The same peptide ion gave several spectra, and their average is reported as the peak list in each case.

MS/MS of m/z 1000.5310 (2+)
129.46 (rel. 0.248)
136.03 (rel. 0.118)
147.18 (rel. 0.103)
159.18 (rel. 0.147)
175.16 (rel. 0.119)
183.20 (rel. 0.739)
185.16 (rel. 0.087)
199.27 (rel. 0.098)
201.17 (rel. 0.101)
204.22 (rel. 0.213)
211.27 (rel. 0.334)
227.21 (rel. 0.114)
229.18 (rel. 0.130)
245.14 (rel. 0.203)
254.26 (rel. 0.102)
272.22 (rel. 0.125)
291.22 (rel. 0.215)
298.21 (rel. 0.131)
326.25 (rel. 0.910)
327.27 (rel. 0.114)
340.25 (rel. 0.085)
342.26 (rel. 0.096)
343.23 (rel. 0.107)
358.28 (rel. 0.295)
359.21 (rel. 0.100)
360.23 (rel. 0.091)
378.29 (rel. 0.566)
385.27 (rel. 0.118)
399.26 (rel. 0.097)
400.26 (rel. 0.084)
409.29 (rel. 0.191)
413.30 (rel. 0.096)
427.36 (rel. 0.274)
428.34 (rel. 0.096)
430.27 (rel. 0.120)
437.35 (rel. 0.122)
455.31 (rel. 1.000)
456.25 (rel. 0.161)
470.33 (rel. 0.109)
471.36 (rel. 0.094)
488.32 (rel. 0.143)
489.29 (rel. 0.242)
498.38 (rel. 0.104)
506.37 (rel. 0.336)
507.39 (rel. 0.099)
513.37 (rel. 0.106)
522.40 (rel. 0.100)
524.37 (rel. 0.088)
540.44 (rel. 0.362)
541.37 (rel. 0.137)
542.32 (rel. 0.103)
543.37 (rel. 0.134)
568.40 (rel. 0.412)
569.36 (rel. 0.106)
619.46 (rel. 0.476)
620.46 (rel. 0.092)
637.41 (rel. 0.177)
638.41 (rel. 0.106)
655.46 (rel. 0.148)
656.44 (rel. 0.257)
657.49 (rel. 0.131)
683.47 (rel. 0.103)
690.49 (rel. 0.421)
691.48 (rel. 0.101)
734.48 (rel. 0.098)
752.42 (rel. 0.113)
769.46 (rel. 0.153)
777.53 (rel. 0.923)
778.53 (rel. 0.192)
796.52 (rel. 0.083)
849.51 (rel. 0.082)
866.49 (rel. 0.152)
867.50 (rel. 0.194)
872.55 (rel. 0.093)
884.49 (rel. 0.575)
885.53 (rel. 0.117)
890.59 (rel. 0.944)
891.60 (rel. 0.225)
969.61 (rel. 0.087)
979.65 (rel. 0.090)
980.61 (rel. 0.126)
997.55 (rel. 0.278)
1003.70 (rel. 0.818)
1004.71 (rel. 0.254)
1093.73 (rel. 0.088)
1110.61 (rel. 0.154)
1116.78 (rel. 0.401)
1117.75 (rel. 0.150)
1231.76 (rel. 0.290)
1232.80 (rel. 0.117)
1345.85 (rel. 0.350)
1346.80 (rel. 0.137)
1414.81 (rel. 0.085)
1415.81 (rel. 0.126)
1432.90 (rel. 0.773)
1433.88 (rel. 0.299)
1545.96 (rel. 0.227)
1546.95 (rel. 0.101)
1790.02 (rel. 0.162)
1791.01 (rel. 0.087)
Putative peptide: PLDELSNDIILSALQSSGK, firm
Mods: none | Chemical formula: C86H146N22O32 | Cleavages seen: 17 of 18 | Residues whose order the peaks leave open: P1-L2
Interpreted peaks:
147.18: y1
183.20: a2
204.22: y2
211.27: b2
291.22: y3
298.21: a3
326.25: b3
378.29: y4
427.36: a4
437.35: b4-18
455.31: b4
456.25: b4 M+1
488.32: y5-18
506.37: y5
507.39: y5 M+1
540.44: a5
568.40: b5
569.36: b5 M+1
619.46: y6
620.46: y6 M+1
637.41: b6-18
655.46: b6
690.49: y7
691.48: y7 M+1
752.42: b7-17
769.46: b7
777.53: y8
778.53: y8 M+1
866.49: b8-18
867.50: b8-17
872.55: y9-18
884.49: b8
885.53: b8 M+1
890.59: y9
891.60: y9 M+1
969.61: a9
979.65: b9-18
980.61: b9-17
997.55: b9
1003.70: y10
1004.71: y10 M+1
1093.73: b10-17
1110.61: b10
1116.78: y11
1117.75: y11 M+1
1231.76: y12
1232.80: y12 M+1
1345.85: y13
1346.80: y13 M+1
1415.81: y14-17
1432.90: y14
1433.88: y14 M+1
1545.96: y15
1546.95: y15 M+1
1790.02: y17
1791.01: y17 M+1

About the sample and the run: The sample was sourced from Zea mays. Fragmentation was carried out by HCD. Fragment tolerance: 0.5 m/z.